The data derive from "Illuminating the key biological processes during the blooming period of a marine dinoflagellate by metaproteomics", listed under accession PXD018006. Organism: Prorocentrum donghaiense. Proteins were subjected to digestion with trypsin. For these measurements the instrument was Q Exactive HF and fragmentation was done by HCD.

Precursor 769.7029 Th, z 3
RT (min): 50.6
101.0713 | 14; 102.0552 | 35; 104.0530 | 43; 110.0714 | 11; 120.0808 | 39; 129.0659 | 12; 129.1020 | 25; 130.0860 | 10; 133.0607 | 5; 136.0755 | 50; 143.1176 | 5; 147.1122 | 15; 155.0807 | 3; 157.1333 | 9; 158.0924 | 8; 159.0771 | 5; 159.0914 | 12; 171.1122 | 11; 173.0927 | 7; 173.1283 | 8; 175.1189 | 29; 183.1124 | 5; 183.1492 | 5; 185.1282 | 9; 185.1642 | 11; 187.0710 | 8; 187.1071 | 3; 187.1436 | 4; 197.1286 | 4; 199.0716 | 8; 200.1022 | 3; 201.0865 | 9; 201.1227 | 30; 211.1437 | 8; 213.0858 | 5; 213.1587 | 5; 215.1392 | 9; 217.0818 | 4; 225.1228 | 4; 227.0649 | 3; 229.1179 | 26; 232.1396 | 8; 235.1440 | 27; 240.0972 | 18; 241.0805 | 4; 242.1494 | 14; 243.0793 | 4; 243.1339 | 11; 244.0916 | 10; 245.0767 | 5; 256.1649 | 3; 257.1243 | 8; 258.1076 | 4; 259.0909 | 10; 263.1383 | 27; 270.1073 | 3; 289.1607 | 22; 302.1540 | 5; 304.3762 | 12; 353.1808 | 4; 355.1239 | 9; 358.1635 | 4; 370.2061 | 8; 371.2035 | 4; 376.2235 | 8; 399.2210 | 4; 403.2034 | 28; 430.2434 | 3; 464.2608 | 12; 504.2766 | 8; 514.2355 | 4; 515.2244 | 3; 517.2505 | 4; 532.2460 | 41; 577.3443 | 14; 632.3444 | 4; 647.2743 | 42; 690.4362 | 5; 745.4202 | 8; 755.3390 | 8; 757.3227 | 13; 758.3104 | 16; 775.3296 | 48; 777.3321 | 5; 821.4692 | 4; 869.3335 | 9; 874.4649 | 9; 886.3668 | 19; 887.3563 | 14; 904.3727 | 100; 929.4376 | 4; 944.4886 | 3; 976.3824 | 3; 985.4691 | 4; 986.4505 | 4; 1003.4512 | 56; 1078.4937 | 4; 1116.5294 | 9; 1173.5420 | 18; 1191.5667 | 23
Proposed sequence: YVLQQLEEMGLVEQDENGGR
P(correct): 99%
Chemical formula: C97H155N27O36S
Theoretical neutral mass: 2306.0849 Da
Explained intensity: 72%
Bond coverage: 17 of 19
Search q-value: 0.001
Precursor neutral mass: 2306.087 Da
Peak identities: 101.0713: imm Q; 102.0552: imm E; 104.0530: imm M; 136.0755: imm Y; 143.1176: GL-28 internal; 158.0924: y1-17; 171.1122: GL internal; 175.1189: y1; 185.1642: VL-28 internal; 201.1227: VE-28 internal; 213.1587: VL internal; 215.1392: LE-28 internal; 217.0818: DE-28 internal; 225.1228: LE-18 internal; 227.0649: DE-18 internal; 229.1179: VE internal; 232.1396: y2; 235.1440: a2; 240.0972: EQ-18 internal; 241.0805: EE-18 internal; 242.1494: LQ internal; 243.1339: LE internal; 244.0916: QD internal; 245.0767: DE internal; 257.1243: QQ internal; 258.1076: EQ internal; 259.0909: EE internal; 263.1383: b2; 289.1607: y3; 302.1540: MGL internal; 370.2061: LQQ internal; 376.2235: b3; 399.2210: GLVE internal; 403.2034: y4; 504.2766: b4; 514.2355: y5-18; 515.2244: y5-17; 532.2460: y5; 632.3444: b5; 647.2743: y6; 745.4202: b6; 757.3227: y7-18; 758.3104: y7-17; 775.3296: y7; 874.4649: b7; 886.3668: y8-18; 887.3563: y8-17; 904.3727: y8; 1003.4512: y9; 1116.5294: y10; 1173.5420: y11; 1191.5667: b10